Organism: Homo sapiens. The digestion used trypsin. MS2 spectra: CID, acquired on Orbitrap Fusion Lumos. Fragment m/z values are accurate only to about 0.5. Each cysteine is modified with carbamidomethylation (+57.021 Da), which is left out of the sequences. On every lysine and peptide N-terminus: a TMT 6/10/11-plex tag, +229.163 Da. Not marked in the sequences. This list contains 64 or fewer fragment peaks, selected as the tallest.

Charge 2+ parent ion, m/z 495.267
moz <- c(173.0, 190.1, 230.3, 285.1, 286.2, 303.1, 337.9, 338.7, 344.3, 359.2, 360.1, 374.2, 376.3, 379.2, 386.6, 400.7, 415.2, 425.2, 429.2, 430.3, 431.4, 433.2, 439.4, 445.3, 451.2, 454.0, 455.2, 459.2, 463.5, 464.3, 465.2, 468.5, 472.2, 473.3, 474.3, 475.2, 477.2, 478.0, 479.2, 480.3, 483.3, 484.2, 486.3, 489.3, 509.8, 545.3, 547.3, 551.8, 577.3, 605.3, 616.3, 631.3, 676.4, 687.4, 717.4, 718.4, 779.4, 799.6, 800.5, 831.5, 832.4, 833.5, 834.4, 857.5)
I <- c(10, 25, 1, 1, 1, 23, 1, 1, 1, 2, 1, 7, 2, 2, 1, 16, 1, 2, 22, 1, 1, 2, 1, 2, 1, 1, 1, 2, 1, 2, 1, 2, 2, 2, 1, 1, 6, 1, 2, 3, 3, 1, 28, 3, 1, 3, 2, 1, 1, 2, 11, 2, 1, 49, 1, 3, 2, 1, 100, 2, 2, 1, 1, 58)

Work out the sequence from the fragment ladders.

The precursor has m/z 495.267 and charge 2+, which gives a neutral mass of 988.519 Da.

The y ladder begins at 19.018 (water plus a proton) and is read from the C-terminus:
y2 190.1: +171.1 = a mass that would fit G + N
y3 303.1: +113.0 = L/I
y4 374.2: +71.1 = A
Last y -> MH+ (whole peptide): 615.3 = an unread stretch

b series (read from the N-terminus; start 1.007, a proton):
b2 545.3: +544.3 = a mass that would fit E + W, after taking off the terminal +229.16
b3 616.3: +71.0 = A
b4 687.4: +71.1 = A
b5 800.5: +113.1 = L/I
b6 857.5: +57.0 = G
Mass difference, last b ion to MH+ minus H2O: 114.0 = N

Together the steps give (544.3 Da)AALGN, with each open stretch written as its mass. I and L are not distinguished.

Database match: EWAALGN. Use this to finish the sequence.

544.3 = (tmt)-EW (calculated 544.285)
Peptide mass: 988.518 Da (calculated).

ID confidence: 0.99
Fragment ions: y2 190.1; y3 303.1; y4 374.2; b2 545.3; b3 616.3; b4 687.4; b5 800.5; b6 857.5; y2-NH3 173.0; prec-H2O(2+) 486.3